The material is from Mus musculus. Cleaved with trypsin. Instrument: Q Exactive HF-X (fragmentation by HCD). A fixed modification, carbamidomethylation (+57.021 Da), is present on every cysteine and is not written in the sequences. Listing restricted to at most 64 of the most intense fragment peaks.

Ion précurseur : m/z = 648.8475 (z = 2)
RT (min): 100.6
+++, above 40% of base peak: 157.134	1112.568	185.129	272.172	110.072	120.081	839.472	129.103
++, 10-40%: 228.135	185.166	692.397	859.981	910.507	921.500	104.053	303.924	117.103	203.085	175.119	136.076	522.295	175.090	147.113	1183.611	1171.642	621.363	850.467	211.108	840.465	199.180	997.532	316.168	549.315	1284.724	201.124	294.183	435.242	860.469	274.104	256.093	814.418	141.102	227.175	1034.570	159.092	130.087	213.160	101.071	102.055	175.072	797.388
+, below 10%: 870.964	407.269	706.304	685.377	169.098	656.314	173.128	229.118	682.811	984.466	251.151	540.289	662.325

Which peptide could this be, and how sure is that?
LAN[Deamidated]SAFAVDLFK
Conf.: 99%

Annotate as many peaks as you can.
120.081	imm. F
129.103	y1-H2O
130.087	y1-NH3
147.113	y1
157.134	a2
185.129	b2
256.093	int. AN[Deamidated]S-H2O
274.104	int. AN[Deamidated]S
294.183	y2
407.269	y3
522.295	y4
621.363	y5
692.397	y6
839.472	y7
910.507	y8
997.532	y9
1112.568	y10
1183.611	y11

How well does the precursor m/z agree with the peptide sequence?
Calculated m/z 648.8454 implies an error of +3.3 ppm.

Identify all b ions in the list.
b2.